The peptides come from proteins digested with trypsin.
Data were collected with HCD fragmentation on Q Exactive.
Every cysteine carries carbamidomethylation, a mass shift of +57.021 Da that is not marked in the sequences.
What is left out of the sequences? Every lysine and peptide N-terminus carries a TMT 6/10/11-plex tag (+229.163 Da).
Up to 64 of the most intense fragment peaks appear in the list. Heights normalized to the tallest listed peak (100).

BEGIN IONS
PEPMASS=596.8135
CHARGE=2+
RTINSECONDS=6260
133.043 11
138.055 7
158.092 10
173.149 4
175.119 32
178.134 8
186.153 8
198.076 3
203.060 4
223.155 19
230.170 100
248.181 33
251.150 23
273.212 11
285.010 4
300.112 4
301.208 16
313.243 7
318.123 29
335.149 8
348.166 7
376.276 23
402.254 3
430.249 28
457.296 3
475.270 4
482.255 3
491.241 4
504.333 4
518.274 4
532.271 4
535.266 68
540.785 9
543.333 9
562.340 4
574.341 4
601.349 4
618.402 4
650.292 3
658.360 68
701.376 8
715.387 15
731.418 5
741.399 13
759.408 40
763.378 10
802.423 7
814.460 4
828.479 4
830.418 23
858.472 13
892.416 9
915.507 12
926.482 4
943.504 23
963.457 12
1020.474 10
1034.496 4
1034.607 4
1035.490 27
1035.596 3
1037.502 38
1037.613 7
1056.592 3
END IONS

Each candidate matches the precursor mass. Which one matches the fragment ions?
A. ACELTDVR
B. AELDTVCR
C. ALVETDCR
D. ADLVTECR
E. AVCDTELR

Answer: B
Ion matches (b and y): 3 for A, 12 for B, 5 for C, 5 for D and 3 for E.

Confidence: 99%
Ions assigned: 133.04 [imm C(cam)], 158.09 [y(1)-17], 175.12 [y(1)], 230.17 [cleaved tag], 273.21 [a(1)], 301.21 [b(1)], 318.12 [y(2)-17], 335.15 [y(2)], 402.25 [a(2)], 430.25 [b(2)], 535.27 [y(4)], 543.33 [b(3)], 650.29 [y(5)], 658.36 [b(4)], 731.42 [a(5)], 741.40 [b(5)-18], 759.41 [b(5)], 763.38 [y(6)], 858.47 [b(6)], 892.42 [y(7)]